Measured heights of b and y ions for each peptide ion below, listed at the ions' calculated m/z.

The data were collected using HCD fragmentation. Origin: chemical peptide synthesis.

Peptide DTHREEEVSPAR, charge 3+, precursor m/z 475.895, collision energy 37
172.108 173 y3++
175.119 594 y1+
215.624 104 y4++
217.082 57 b2+
246.156 106 y2+
255.625 50 b4++
320.146 45 b5++
343.209 676 y3+
354.141 38 b3+
384.667 235 b6++
430.241 999 y4+
449.188 334 b7++
498.723 42 b8++
510.242 61 b4+
529.309 354 y5+
536.773 279 y9++
542.239 30 b9++
605.302 606 y10++
639.284 45 b5+
655.826 43 y11++
658.352 101 y6+
768.327 123 b6+
787.394 42 y7+
897.370 292 b7+
916.437 67 y8+

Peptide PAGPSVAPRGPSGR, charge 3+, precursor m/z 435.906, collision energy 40
169.097 310 b2+
175.119 726 y1+
226.119 266 b3+
323.171 103 b4+
363.704 95 y7++
399.222 163 y8++
416.225 95 y4+
448.757 95 y9++
473.247 223 y5+
492.273 190 y10++
540.799 251 y11++
569.310 903 y12++
604.828 999 y13++
726.401 74 y7+

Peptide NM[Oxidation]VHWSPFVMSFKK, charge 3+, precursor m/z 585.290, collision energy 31
147.113 155 y1+
262.086 163 b2+
275.208 147 y2+
320.678 124 y5++
342.650 21 b5++
361.154 23 b3+
370.212 88 y6++
386.166 145 b6++
422.276 97 y3+
434.692 208 b7++
492.273 267 y8++
498.213 160 b4+
508.226 125 b8++
509.308 509 y4+
535.789 20 y9++
557.761 39 b9++
628.828 24 y10++
640.349 999 y5+
684.292 112 b5+
697.358 94 y11++
739.417 675 y6+
746.892 67 y12++
771.324 502 b6+
820.410 54 y13++
886.486 202 y7+
983.538 232 y8+
1015.445 417 b8+
1070.570 93 y9+
1114.514 91 b9+
1256.650 56 y10+

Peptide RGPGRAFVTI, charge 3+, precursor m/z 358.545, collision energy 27
132.102 759 y1+
214.130 23 b2+
233.150 178 y2+
262.656 120 b5++
298.175 132 b6++
368.204 20 b4+
371.709 999 b7++
421.243 801 b8++
471.767 656 b9++
550.324 12 y5+
742.411 124 b7+
841.479 16 b8+

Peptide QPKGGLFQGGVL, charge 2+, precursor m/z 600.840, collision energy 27
132.102 999 y1+
226.119 88 b2+
231.170 693 y2+
288.192 118 y3+
345.213 265 y4+
364.708 94 b7++
457.248 226 b9++
473.272 288 y5+
485.759 945 b10++
535.293 627 b11++
581.341 128 b6+
620.340 145 y6+
728.409 295 b7+
856.468 217 b8+
913.489 131 b9+
970.510 798 b10+
975.562 94 y10+

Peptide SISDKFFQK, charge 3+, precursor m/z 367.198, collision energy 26
147.113 239 y1+
201.123 134 b2+
275.171 65 y2+
349.205 175 y5++
406.719 54 y6++
422.240 130 y3+
450.235 999 y7++
506.777 40 y8++
569.308 271 y4+
697.403 133 y5+
812.430 31 y6+
899.462 37 y7+